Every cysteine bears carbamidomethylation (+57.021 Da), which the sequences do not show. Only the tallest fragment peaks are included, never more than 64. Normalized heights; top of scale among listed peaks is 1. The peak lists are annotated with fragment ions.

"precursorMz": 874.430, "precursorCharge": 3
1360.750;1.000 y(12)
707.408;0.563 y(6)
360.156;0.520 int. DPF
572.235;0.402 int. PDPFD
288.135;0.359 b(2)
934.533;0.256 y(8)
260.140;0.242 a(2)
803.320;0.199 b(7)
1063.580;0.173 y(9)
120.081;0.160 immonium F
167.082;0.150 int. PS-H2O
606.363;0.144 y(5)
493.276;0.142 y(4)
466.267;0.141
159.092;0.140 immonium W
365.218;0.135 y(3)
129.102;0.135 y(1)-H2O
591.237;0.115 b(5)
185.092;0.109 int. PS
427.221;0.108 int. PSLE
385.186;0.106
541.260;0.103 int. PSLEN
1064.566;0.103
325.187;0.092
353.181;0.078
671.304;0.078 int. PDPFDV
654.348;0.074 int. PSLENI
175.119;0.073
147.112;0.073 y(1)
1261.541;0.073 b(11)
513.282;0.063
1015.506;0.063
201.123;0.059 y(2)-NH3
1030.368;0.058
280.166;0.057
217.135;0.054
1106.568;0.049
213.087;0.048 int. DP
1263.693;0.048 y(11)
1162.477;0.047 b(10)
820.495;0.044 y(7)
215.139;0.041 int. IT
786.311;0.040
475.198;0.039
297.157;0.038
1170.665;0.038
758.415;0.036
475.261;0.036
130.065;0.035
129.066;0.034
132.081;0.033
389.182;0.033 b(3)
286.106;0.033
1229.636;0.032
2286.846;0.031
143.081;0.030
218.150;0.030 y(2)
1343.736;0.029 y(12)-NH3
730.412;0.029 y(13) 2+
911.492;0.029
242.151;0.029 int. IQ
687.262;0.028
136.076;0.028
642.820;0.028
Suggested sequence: TWTSDPDPFDVPSLENITIQFAK (99%)
Mods: none; Formula: C120H177N27O39; Calculated monoisotopic mass: 2620.2697 Da; Bond coverage: 16 of 22; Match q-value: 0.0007; Stretches of unproven order: T1-W2, S4-D5, P6-D7, P8-D10, S13-L14

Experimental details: Material from Trypanosoma brucei was analysed. Recorded for this sample: material: cells; time: bloodstream form. Protease: trypsin. Recorded on Q Exactive. Where isotope peaks gave a fragment's charge, it was converted to its singly charged m/z.